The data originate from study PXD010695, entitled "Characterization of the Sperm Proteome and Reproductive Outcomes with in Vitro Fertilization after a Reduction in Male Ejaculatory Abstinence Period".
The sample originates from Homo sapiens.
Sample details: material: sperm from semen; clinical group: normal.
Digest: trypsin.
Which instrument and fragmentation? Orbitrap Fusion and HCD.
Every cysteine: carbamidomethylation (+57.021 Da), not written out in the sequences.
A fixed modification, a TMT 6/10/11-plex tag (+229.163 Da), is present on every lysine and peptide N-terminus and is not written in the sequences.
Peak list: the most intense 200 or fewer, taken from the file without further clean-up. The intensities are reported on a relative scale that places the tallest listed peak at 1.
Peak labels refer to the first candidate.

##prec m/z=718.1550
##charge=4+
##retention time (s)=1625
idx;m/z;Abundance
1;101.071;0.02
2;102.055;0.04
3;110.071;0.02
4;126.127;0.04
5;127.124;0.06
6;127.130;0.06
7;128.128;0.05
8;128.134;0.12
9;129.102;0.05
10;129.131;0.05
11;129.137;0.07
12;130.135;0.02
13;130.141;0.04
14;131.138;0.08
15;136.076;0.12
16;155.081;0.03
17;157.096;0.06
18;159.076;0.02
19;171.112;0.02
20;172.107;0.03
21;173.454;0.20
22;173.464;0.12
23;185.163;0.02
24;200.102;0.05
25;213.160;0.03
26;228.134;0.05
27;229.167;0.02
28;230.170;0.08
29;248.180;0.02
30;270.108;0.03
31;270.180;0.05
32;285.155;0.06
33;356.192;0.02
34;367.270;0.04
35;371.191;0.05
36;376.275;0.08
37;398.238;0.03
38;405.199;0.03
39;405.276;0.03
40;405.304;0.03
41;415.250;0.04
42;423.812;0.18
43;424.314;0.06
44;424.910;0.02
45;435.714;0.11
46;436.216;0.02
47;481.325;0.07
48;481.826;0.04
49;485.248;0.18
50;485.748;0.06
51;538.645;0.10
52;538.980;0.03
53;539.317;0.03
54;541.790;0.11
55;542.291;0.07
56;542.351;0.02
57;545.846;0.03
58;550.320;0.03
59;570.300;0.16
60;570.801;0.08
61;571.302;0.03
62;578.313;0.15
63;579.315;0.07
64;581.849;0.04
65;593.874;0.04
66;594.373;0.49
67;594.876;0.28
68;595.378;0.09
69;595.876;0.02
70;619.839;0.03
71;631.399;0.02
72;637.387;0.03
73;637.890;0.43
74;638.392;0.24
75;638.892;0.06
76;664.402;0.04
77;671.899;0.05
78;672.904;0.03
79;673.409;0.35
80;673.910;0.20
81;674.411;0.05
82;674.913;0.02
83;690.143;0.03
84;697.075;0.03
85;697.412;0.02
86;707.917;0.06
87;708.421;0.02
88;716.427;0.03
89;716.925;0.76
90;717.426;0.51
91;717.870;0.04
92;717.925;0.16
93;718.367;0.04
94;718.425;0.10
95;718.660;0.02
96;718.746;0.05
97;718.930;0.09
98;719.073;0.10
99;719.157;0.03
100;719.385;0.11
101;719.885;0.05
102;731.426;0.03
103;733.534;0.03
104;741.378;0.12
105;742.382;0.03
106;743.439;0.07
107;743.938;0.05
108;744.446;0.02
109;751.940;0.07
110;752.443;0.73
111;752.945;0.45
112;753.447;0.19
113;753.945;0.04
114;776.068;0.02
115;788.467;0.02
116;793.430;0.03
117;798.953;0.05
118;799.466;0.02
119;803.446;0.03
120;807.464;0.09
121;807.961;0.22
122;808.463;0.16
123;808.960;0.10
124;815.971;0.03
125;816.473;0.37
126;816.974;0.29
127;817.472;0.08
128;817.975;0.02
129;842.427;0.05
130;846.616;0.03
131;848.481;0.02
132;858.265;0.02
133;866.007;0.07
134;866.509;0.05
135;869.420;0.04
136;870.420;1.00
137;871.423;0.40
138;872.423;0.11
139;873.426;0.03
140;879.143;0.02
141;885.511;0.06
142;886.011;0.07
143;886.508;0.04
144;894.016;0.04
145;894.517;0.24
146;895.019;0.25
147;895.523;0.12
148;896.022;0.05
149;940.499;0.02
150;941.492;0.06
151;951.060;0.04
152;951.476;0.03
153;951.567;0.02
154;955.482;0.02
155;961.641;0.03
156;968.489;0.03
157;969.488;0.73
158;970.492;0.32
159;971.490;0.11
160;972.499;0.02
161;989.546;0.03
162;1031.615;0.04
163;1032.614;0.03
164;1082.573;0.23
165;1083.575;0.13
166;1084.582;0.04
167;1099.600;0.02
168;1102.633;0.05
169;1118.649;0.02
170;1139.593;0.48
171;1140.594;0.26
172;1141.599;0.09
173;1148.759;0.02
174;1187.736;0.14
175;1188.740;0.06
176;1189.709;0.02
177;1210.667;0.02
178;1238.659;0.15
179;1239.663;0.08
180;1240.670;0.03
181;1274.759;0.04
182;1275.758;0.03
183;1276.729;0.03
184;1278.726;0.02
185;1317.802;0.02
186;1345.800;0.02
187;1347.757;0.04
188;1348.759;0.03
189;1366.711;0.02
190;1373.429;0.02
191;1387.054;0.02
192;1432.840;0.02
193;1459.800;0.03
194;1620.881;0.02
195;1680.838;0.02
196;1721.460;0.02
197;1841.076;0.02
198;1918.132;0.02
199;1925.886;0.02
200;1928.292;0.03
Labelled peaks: Imm-Q (101.071), Imm-E (102.055), tag reporter (126.127), tag reporter (127.124), tag reporter (127.130), tag reporter (128.128), tag reporter (128.134), GV-CO internal (129.102), tag reporter (129.131), tag reporter (129.137), tag reporter (130.135), tag reporter (130.141), tag reporter (131.138), Imm-Y (136.076), GV internal (157.096), AS internal (159.076), LG internal (171.112), QA-CO internal (172.107), VL-CO internal (185.163), QA internal (200.102), VL internal (213.160), VQ internal (228.134), tag ion (230.170), VLG internal (270.180), GVQ internal (285.155), GVQA internal (356.192), y2 2+ (367.270), y1 (376.275), LGVQ internal (398.238), b2 (415.250), y3 2+ (423.812), y3 2+ M+1 (424.314), y4 2+ (481.325), y4 2+ M+1 (481.826), y5 2+ (545.846), a3 (550.320), b3 (578.313), b3 M+1 (579.315), y6 2+ (594.373), y6 2+ M+1 (594.876), y6 2+ M+2 (595.378), y6 2+ M+3 (595.876), y7 2+ (637.890), y7 2+ M+1 (638.392), y7 2+ M+2 (638.892), y8-H2O 2+ (664.402), y8 2+ (673.409), y8 2+ M+1 (673.910), y8 2+ M+2 (674.411), y8 2+ M+3 (674.913), y9-H2O 2+ (707.917), y9-H2O 2+ M+1 (708.421), y2 (733.534), b4 (741.378), b4 M+1 (742.382), y10-H2O 2+ (743.439), y10-H2O 2+ M+1 (743.938), y10-H2O 2+ M+2 (744.446), y10 2+ (752.443), y10 2+ M+1 (752.945), y10 2+ M+2 (753.447), y10 2+ M+3 (753.945), y11-H2O 2+ (807.464), y11-NH3 2+ (807.961), y11-NH3 2+ M+1 (808.463), y11-NH3 2+ M+2 (808.960), y11 2+ (816.473), y11 2+ M+1 (816.974), y11 2+ M+2 (817.472), y11 2+ M+3 (817.975), a5 (842.427), y3 (846.616), y12 2+ (866.007), y12 2+ M+1 (866.509), b5 (870.420), b5 M+1 (871.423), b5 M+2 (872.423), b5 M+3 (873.426), y13-H2O 2+ (885.511), y13-NH3 2+ (886.011), y13-NH3 2+ M+1 (886.508), y13 2+ (894.517), y13 2+ M+1 (895.019), y13 2+ M+2 (895.523), y13 2+ M+3 (896.022), a6 (941.492), y14 2+ (951.060), b6-H2O (951.476), y14 2+ M+1 (951.567), y4 (961.641), b6 (969.488), b6 M+1 (970.492), b6 M+2 (971.490), b6 M+3 (972.499), b7 (1082.573), b7 M+1 (1083.575), b7 M+2 (1084.582), b8 (1139.593), b8 M+1 (1140.594), b8 M+2 (1141.599), y6 (1187.736), y6 M+1 (1188.740), a9 (1210.667), b9 (1238.659), b9 M+1 (1239.663), b9 M+2 (1240.670), y8 (1345.800), b10 (1366.711), y9 (1432.840)
Proposed peptide: ANYYEVLGVQASASPEDIKK
Chance of being right: 0.99
Mods: only the fixed ones | Molecular formula: C121[13C]12H212N27[15N]3O39 | Calculated monoisotopic mass: 2868.5842 Da | Precursor error: +2.3 ppm | Explained intensity: 72% | Cleavages seen: 18 of 19 | From protein: DnaJ homolog subfamily B member 8 (DNAJB8, Q8NHS0) | Taxon: Homo sapiens | Neutral mass: 2868.591 Da